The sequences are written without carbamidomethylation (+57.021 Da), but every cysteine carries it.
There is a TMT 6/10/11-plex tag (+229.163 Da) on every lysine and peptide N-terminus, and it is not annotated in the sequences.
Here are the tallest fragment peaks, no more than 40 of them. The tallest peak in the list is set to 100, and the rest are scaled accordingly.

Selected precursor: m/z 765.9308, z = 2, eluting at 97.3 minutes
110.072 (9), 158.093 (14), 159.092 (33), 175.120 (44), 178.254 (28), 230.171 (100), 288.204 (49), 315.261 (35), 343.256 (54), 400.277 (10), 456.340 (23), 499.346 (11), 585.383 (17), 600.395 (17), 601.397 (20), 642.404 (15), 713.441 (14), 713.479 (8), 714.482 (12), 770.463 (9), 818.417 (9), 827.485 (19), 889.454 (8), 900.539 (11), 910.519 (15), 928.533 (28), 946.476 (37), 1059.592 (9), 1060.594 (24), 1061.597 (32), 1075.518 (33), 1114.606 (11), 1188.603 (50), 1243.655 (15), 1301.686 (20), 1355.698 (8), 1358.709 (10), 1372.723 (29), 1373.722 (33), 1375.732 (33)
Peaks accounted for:
- y1-NH3, 158.09
- imm W, 159.09
- y1, 175.12
- whole tag, 230.17
- y2, 288.20
- a1, 315.26
- b1, 343.26
- b2, 456.34
- b3, 585.38
- b4, 642.40
- b5, 713.44
- b6, 770.46
- y7, 818.42
- b7, 827.49
- y8, 889.45
- a8, 900.54
- b8-H2O, 910.52
- b8, 928.53
- y9, 946.48
- y10, 1075.52
- b9, 1114.61
- y11, 1188.60
- b10, 1243.66
Match: LLEGAGGTWEIR [very high]
Modifications: only the fixed ones
Formula: C66[13C]4H112N17[15N]O20
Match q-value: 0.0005
Source protein: Diguanylate cyclase (Dhaf_3290, B8G2F8)
Peptide ends: one end was not made by the enzyme
Residues whose order the peaks leave open: none

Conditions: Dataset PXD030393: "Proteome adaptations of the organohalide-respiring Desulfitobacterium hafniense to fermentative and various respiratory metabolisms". The sample derives from Desulfitobacterium hafniense DCB-2. Sample conditions: strain: DCB-2; material: cells; extract: OFF-Gel peptide fraction; fraction: 02. Protein digestion was performed with trypsin. Which instrument and fragmentation? Orbitrap Fusion Lumos and HCD.